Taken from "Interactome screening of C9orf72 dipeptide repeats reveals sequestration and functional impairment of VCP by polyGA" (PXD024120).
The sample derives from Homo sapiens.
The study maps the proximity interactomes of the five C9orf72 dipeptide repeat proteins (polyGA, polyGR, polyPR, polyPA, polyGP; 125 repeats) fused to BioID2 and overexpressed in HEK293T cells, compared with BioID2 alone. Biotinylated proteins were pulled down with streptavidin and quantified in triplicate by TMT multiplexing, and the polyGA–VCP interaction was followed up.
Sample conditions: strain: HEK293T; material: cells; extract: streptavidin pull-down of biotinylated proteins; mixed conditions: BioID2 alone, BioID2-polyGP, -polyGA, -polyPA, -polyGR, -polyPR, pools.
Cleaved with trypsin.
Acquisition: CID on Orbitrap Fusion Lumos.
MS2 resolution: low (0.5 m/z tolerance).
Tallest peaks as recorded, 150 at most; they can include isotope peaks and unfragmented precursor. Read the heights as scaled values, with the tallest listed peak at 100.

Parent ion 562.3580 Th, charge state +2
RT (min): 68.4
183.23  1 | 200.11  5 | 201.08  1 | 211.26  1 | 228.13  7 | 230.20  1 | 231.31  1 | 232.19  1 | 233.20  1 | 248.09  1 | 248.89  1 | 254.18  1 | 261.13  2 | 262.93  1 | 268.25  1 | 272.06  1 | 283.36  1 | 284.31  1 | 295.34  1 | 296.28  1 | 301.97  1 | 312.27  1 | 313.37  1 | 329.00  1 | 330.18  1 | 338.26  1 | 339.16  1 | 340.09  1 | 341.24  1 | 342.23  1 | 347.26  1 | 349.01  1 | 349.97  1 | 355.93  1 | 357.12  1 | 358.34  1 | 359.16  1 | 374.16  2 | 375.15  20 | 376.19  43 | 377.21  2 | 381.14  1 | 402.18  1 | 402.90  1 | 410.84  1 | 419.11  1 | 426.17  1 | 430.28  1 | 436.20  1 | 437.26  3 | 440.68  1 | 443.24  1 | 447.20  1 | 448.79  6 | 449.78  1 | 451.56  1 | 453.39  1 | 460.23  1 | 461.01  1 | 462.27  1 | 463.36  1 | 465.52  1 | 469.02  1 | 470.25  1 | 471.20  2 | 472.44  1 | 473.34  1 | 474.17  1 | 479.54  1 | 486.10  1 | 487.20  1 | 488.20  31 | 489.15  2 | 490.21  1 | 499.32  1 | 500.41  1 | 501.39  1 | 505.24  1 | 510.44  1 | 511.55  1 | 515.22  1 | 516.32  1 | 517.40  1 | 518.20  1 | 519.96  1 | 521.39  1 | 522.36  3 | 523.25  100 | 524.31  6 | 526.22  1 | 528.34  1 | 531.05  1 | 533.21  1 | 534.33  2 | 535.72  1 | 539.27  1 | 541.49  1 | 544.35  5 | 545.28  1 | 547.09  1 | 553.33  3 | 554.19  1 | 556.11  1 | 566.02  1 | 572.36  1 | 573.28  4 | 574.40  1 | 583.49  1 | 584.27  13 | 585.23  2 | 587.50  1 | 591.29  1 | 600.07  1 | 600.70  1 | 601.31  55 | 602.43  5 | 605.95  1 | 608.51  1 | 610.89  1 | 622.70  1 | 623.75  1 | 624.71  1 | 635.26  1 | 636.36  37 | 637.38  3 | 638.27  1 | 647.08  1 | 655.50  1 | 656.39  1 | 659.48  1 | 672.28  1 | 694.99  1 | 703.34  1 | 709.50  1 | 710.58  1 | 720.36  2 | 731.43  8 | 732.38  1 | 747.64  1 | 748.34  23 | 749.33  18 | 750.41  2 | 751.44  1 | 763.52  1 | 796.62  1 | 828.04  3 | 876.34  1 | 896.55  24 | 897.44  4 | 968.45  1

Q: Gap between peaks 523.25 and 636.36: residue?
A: Taking the difference yields 113.11, in agreement with leucine or isoleucine (L/I), residue mass 113.08.

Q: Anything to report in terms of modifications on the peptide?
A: Yes. To be listed: a TMT 6/10/11-plex tag on K7.

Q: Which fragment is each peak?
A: 376.19 y1 | 523.25 y2 | 636.36 y3 | 896.55 y5 | 448.79 y5^2 | 228.13 b2 | 375.15 b3 | 488.20 b4 | 601.31 b5 | 748.34 b6 | 471.20 b4-NH3 | 584.27 b5-NH3 | 200.11 a2 | 573.28 a5 | 553.33 parent-H2O^2 | 377.21 y1 M+1 | 489.15 b4 M+1 | 524.31 y2 M+1 | 585.23 b5-NH3 M+1 | 602.43 b5 M+1 | 637.38 y3 M+1 | 897.44 y5 M+1

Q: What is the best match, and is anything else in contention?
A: NIFLLFK(+229.16) (confidence 99%)

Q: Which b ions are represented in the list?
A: b2, b3, b4, b5 and b6.

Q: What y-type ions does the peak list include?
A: y1, y2, y3 and y5.

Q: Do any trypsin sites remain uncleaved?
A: None were missed.

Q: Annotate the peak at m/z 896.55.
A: m/z 896.55 is due to y5, that is, the last 5 residues (FLLFK), charge 1+.